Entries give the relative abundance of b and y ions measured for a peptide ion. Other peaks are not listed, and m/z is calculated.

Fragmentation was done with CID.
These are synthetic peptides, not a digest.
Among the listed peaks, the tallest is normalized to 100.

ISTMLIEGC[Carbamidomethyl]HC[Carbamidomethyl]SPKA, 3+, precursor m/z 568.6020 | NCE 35
1158.503  1 <y10>
1045.419  1 <y9>
1005.474  1 <b9>
916.376  1 <y8>
859.355  1 <y7>
845.444  1 <b8>
807.875  1 <b14²⁺>
795.857  42 <y14²⁺>
788.422  3 <b7>
752.341  100 <y13²⁺>
743.828  3 <b13²⁺>
701.817  24 <y12²⁺>
699.324  1 <y6>
695.302  1 <b12²⁺>
659.380  2 <b6>
636.297  31 <y11²⁺>
579.755  18 <y10²⁺>
562.265  2 <y5>
546.296  6 <b5>
523.213  9 <y9²⁺>
458.692  11 <y8²⁺>
433.212  2 <b4>
430.181  1 <y7²⁺>
402.235  1 <y4>
350.166  1 <y6²⁺>
315.203  1 <y3>
302.171  1 <b3>
218.150  1 <y2>
201.123  6 <b2>

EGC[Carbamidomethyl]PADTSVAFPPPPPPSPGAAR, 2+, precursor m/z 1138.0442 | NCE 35
1958.895  1 <b20>
1928.986  1 <y20>
1901.874  3 <b19>
1804.821  3 <b18>
1760.897  3 <y18>
1717.789  1 <b17>
1645.870  7 <y17>
1620.736  2 <b16>
1544.822  9 <y16>
1523.683  4 <b15>
1457.790  12 <y15>
1426.631  17 <b14>
1358.722  38 <y14>
1329.578  10 <b13>
1287.684  70 <y13>
1232.525  17 <b12>
1140.616  5 <y12>
1073.523  63 <y22²⁺>
1045.012  33 <y21²⁺>
1043.563  70 <y11>
988.404  41 <b10>
964.997  16 <y20²⁺>
946.510  100 <y10>
917.367  22 <b9>
916.471  5 <y19²⁺>
849.458  28 <y9>
823.438  1 <y17²⁺>
818.299  7 <b8>
772.915  10 <y16²⁺>
752.405  20 <y8>
731.266  6 <b7>
729.399  4 <y15²⁺>
679.864  3 <y14²⁺>
655.352  3 <y7>
644.346  3 <y13²⁺>
558.299  5 <y6>
522.285  2 <y11²⁺>
515.192  7 <b5>
471.267  14 <y5>
444.155  2 <b4>
347.102  3 <b3>

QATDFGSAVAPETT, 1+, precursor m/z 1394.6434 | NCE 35
1275.585  25 <b13>
1266.585  1 <y13>
1195.548  4 <y12>
1174.537  9 <b12>
1094.500  2 <y11>
1045.495  1 <b11>
979.473  7 <y10>
948.442  100 <b10>
877.405  43 <b9>
832.405  7 <y9>
778.337  11 <b8>
775.383  2 <y8>
707.299  3 <b7>
688.351  4 <y7>
620.267  1 <b6>
617.314  3 <y6>
563.246  1 <b5>
518.246  15 <y5>
447.209  7 <y4>
416.178  1 <b4>

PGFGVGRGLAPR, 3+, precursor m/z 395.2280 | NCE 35
912.505  1 <b10>
841.468  1 <b9>
825.505  1 <y8>
728.384  1 <b8>
726.437  1 <y7>
671.362  1 <b7>
669.415  1 <y6>
543.812  100 <y11²⁺>
515.301  58 <y10²⁺>
515.261  58 <b6>
513.314  2 <y5>
505.283  1 <b11²⁺>
458.240  1 <b5>
456.756  1 <b10²⁺>
456.293  1 <y4>
441.767  28 <y9²⁺>
421.238  1 <b9²⁺>
413.256  3 <y8²⁺>
364.696  1 <b8²⁺>
363.722  4 <y7²⁺>
359.171  1 <b4>
343.209  1 <y3>
336.185  1 <b7²⁺>
335.211  1 <y6²⁺>
302.150  2 <b3>
272.172  1 <y2>
257.161  1 <y5²⁺>
228.650  1 <y4²⁺>
175.119  1 <y1>
172.108  1 <y3²⁺>
155.081  6 <b2>
136.589  1 <y2²⁺>

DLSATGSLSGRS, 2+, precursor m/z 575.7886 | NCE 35
1045.527  1 <b11>
922.459  42 <y10>
889.426  2 <b10>
835.427  27 <y9>
832.405  24 <b9>
764.390  62 <y8>
745.373  20 <b8>
663.342  79 <y7>
632.289  9 <b7>
606.321  23 <y6>
545.257  13 <b6>
523.267  100 <b11²⁺>
519.289  22 <y5>
518.275  3 <y11²⁺>
488.235  31 <b5>
461.733  28 <y10²⁺>
418.217  1 <y9²⁺>
406.204  51 <y4>
387.187  6 <b4>
382.698  4 <y8²⁺>
332.175  1 <y7²⁺>
319.172  29 <y3>
316.150  11 <b3>
262.151  2 <y2>
229.118  16 <b2>

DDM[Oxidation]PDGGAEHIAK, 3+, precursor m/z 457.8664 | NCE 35
1041.358  1 <b10>
994.495  1 <y10>
904.299  1 <b9>
897.442  1 <y9>
782.416  3 <y8>
775.256  1 <b8>
725.394  1 <y7>
704.219  1 <b7>
668.373  1 <y6>
647.198  1 <b6>
628.782  1 <y12²⁺>
613.243  2 <b12²⁺>
597.336  1 <y5>
590.176  2 <b5>
577.725  1 <b11²⁺>
571.269  57 <y11²⁺>
521.183  5 <b10²⁺>
497.751  100 <y10²⁺>
475.149  1 <b4>
468.293  2 <y4>
449.225  8 <y9²⁺>
391.711  11 <y8²⁺>
378.097  21 <b3>
363.201  1 <y7²⁺>
334.690  2 <y6²⁺>
331.234  1 <y3>
299.171  1 <y5²⁺>
234.650  1 <y4²⁺>
231.061  6 <b2>
218.150  1 <y2>
166.121  1 <y3²⁺>
147.113  1 <y1>

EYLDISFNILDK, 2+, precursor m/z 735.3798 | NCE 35
1340.710  1 <y11>
1323.647  1 <b11>
1208.620  3 <b10>
1177.646  12 <y10>
1095.536  3 <b9>
1064.562  25 <y9>
982.452  1 <b8>
949.535  22 <y8>
868.409  2 <b7>
836.451  100 <y7>
749.419  21 <y6>
721.340  4 <b6>
670.858  1 <y11²⁺>
634.308  13 <b5>
602.351  14 <y5>
589.327  7 <y10²⁺>
532.785  1 <y9²⁺>
521.224  8 <b4>
488.308  4 <y4>
475.271  1 <y8²⁺>
418.729  1 <y7²⁺>
406.197  3 <b3>
375.224  7 <y3>
375.213  7 <y6²⁺>
293.113  5 <b2>
262.140  5 <y2>

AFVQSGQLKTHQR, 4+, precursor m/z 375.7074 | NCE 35
831.436  1 <b8>
782.463  1 <y6>
718.352  1 <b7>
669.379  1 <y5>
641.355  1 <y11²⁺>
599.322  1 <b11²⁺>
591.821  3 <y10²⁺>
590.293  1 <b6>
541.284  1 <y4>
533.272  1 <b5>
527.791  15 <y9²⁺>
484.275  1 <y8²⁺>
480.269  1 <b9²⁺>
476.928  12 <y12³⁺>
455.764  1 <y7²⁺>
446.240  1 <b4>
442.570  1 <b12³⁺>
440.236  1 <y3>
427.906  100 <y11³⁺>
394.883  10 <y10³⁺>
391.735  1 <y6²⁺>
352.197  4 <y9³⁺>
335.193  1 <y5²⁺>
323.186  1 <y8³⁺>
318.181  2 <b3>
304.179  1 <y7³⁺>
303.178  1 <y2>
271.146  1 <y4²⁺>
261.493  1 <y6³⁺>
223.798  1 <y5³⁺>
219.113  10 <b2>
181.100  1 <y4³⁺>
175.119  1 <y1>
152.092  1 <y2²⁺>
147.417  1 <y3³⁺>

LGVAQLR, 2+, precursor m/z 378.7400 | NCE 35
643.389  54 <y6>
586.367  51 <y5>
582.361  5 <b6>
487.299  100 <y4>
469.277  1 <b5>
416.262  48 <y3>
341.218  18 <b4>
322.198  2 <y6²⁺>
293.687  32 <y5²⁺>
288.203  1 <y2>
270.181  25 <b3>
244.153  1 <y4²⁺>
175.119  7 <y1>
171.113  25 <b2>

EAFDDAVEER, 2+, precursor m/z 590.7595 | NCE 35
1051.469  1 <y9>
1006.400  2 <b9>
980.432  17 <y8>
877.357  3 <b8>
833.364  24 <y7>
748.315  7 <b7>
718.337  19 <y6>
649.246  2 <b6>
603.310  27 <y5>
578.209  4 <b5>
532.273  42 <y4>
526.238  1 <y9²⁺>
490.720  23 <y8²⁺>
463.182  2 <b4>
433.204  100 <y3>
417.185  1 <y7²⁺>
348.155  2 <b3>
304.162  20 <y2>
302.158  3 <y5²⁺>
201.087  3 <b2>
175.119  2 <y1>

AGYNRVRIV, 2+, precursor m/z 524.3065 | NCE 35
930.527  1 <b8>
919.547  1 <y7>
817.443  1 <b7>
756.484  1 <y6>
661.342  9 <b6>
642.441  1 <y5>
562.273  10 <b5>
488.788  2 <y8²⁺>
486.340  30 <y4>
465.767  25 <b8²⁺>
460.277  4 <y7²⁺>
409.225  100 <b7²⁺>
406.172  2 <b4>
387.271  13 <y3>
378.746  4 <y6²⁺>
331.174  1 <b6²⁺>
321.724  2 <y5²⁺>
292.129  3 <b3>
281.640  1 <b5²⁺>
231.170  5 <y2>

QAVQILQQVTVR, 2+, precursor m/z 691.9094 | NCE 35
1254.753  4 <y11>
1208.700  17 <b11>
1183.716  15 <y10>
1109.631  18 <b10>
1084.647  42 <y9>
1008.584  26 <b9>
956.589  45 <y8>
909.515  9 <b8>
843.505  100 <y7>
781.457  13 <b7>
730.421  66 <y6>
653.398  17 <b6>
602.362  45 <y5>
592.362  16 <y10²⁺>
542.827  16 <y9²⁺>
540.314  18 <b5>
474.303  29 <y4>
427.230  8 <b4>
422.256  2 <y7²⁺>
375.235  56 <y3>
365.714  2 <y6²⁺>
299.171  19 <b3>
274.187  21 <y2>
200.103  2 <b2>

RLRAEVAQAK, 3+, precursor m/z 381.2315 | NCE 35
796.479  1 <b7>
725.442  1 <b6>
716.394  1 <y7>
645.357  1 <y6>
626.373  1 <b5>
516.314  7 <y5>
498.291  67 <b9²⁺>
497.331  7 <b4>
493.293  11 <y9²⁺>
462.772  100 <b8²⁺>
436.751  4 <y8²⁺>
417.246  6 <y4>
398.743  17 <b7²⁺>
363.224  21 <b6²⁺>
358.701  1 <y7²⁺>
346.208  6 <y3>
323.182  1 <y6²⁺>
313.690  13 <b5²⁺>
270.192  2 <b2>
258.661  2 <y5²⁺>
249.169  2 <b4²⁺>
218.150  5 <y2>
213.650  4 <b3²⁺>
209.126  1 <y4²⁺>
147.113  12 <y1>
135.600  1 <b2²⁺>